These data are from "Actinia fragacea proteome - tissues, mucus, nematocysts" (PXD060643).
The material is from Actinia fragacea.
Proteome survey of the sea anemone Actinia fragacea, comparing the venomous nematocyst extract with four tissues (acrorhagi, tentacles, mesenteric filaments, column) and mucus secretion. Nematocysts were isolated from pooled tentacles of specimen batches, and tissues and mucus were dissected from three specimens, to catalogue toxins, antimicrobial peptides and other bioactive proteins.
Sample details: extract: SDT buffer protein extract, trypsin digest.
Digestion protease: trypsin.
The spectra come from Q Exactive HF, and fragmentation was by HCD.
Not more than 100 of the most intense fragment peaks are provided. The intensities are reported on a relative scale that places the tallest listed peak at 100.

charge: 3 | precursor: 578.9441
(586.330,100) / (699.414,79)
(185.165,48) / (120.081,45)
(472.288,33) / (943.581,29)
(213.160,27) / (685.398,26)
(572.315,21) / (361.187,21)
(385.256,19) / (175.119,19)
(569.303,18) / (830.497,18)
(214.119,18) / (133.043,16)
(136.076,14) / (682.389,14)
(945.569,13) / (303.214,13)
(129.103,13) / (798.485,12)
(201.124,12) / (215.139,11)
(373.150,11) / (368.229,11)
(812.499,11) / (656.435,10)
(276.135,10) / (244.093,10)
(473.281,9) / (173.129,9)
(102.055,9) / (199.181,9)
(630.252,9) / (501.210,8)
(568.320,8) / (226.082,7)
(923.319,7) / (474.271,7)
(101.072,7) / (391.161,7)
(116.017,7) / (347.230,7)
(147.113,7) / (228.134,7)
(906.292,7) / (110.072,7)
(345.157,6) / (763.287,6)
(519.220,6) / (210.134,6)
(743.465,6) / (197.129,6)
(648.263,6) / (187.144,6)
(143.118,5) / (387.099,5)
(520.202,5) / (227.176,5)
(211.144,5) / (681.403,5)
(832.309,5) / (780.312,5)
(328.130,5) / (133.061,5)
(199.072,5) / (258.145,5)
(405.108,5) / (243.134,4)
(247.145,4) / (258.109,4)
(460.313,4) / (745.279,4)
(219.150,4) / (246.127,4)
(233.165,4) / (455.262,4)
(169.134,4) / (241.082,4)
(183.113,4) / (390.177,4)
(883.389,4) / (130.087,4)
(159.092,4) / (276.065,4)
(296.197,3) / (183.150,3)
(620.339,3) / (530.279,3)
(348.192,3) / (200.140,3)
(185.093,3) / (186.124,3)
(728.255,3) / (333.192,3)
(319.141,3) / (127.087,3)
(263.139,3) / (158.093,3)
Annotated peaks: 101.072 immonium Q, 102.055 a1, 120.081 immonium F, 133.043 immonium C(cam), 158.093 y1-17, 175.119 y1, 183.150 int(PL-28), 185.093 int(SP), 199.181 int(IL-28), 211.144 int(PL), 226.082 b2-18, 227.176 int(IL), 228.134 y4-17(2+), 244.093 b2, 258.109 int(QE), 276.065 int(DC[+57.0215]), 276.135 int(FQ), 368.229 y3-17, 373.150 b3-18, 385.256 y3, 387.099 int(EDC[+57.0215]-18), 390.177 int(NFQ), 391.161 b3, 405.108 int(EDC[+57.0215]), 455.262 y4-17, 472.288 y4, 501.210 b4-18, 519.220 b4, 520.202 int(FQED), 568.320 y5-18, 569.303 y5-17, 586.330 y5, 630.252 b5-18, 648.263 b5, 681.403 y6-18, 682.389 y6-17, 699.414 y6, 745.279 b6-18, 763.287 b6, 812.499 y7, 906.292 b7-17, 923.319 b7
Best hit: ENFQEDC[+57.0215]ILNSPLR
Confidence: 0.99
Next best: none in contention
Modifications: carbamidomethylation on C7
Calculated mass: 1733.8043 Da
Error: +3.6 ppm
Bonds covered: 11 of 13
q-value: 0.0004
Protein match: Uncharacterized protein LOC116289999 (LOC116289999, A0A6P8HJQ9)
Order not shown by the fragments: E1-N2, P12-L13